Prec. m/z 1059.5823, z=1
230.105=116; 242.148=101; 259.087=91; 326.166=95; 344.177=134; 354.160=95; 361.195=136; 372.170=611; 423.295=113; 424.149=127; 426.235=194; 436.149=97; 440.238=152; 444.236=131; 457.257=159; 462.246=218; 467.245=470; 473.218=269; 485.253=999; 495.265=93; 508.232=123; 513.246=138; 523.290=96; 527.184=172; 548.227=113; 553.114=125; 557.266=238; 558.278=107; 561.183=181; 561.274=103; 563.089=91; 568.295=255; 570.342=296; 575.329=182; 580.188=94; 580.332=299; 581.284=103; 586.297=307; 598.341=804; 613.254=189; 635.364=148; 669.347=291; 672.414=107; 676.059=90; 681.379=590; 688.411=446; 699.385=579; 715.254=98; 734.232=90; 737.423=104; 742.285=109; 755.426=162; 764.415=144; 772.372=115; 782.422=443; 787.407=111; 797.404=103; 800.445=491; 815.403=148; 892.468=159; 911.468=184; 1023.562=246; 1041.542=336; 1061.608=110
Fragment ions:
mz,ion
361.195,y3
462.246,y4
575.329,y5
688.411,y6
259.087,b2
372.170,b3
485.253,b4
598.341,b5
699.385,b6
242.148,y2-H2O
444.236,y4-H2O
467.245,b4-H2O
580.332,b5-H2O
681.379,b6-H2O
782.422,b7-H2O
911.468,b8-NH3
344.177,a3
457.257,a4
570.342,a5
230.105,int TQ
What it could be:
#1 EEILLTTQL (99%)
Error: -10.3 ppm | Cleavages seen: 5 of 8 | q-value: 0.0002 | Protein match: WASP homolog-associated protein with actin, membranes and microtubules (WHAMM, Q8TF30) | Measured neutral mass: 1058.575 Da

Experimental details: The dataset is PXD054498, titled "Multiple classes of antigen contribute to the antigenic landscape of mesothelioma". Biological source: Homo sapiens. Experimental condition: material: pleural effusion cells; clinical group: epithelioid malignant pleural mesothelioma; extract: HLA class I peptides (W6/32 immunoprecipitation). Undigested sample; no protease applied. Run on Bruker Daltonics timsTOF series.